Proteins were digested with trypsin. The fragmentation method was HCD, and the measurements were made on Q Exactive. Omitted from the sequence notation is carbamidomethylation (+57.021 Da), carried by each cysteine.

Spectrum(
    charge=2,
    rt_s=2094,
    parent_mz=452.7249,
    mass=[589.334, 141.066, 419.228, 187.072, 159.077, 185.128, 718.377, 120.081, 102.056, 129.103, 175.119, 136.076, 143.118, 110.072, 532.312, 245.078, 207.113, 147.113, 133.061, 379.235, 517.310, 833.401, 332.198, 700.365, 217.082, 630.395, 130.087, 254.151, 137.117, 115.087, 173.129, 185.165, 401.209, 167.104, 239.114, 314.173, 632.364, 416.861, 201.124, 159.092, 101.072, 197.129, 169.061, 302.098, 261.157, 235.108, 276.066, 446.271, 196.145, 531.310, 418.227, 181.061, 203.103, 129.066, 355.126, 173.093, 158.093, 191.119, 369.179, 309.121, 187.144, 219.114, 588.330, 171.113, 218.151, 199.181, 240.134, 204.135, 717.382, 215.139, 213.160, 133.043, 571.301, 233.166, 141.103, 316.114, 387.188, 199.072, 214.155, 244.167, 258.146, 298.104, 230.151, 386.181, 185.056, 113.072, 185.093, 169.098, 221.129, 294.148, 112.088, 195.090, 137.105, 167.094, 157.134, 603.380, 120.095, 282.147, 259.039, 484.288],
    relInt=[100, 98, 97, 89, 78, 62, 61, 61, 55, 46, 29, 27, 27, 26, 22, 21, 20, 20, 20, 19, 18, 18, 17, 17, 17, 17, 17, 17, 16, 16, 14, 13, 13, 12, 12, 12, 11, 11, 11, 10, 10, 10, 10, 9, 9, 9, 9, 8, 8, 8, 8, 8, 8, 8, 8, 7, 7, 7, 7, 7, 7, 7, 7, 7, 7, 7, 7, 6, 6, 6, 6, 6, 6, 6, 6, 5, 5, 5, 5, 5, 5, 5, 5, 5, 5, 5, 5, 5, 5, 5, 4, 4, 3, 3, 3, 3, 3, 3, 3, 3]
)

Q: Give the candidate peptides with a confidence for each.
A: ADEGISFR[Label:13C(6)15N(4)]
Est. probability: 0.99

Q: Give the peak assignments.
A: y1 (185.128), y2 (332.198), y3 (419.228), y4 (532.312), y5 (589.334), y6 (718.377), y7 (833.401), b2 (187.072), b3 (316.114), y4-NH3++ (258.146), y6-H2O (700.365), b2-H2O (169.061), b3-H2O (298.104), b4-H2O (355.126), a2 (159.077), internal GI-CO (143.118), internal GI (171.113), internal IS-CO (173.129), internal IS (201.124), internal SF-CO (207.113), internal DE-CO (217.082), internal SF (235.108), internal DE (245.078), internal DEG (302.098), internal EGIS (387.188), imm. E (102.056), imm. F (120.081)

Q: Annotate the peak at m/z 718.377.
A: For m/z 718.377, the assignment is y6: the last 6 residues (EGISFR), charge 1+.

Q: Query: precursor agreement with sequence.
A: A theoretical m/z of 452.7236 puts the error at +3.0 ppm.

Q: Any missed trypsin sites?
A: None present.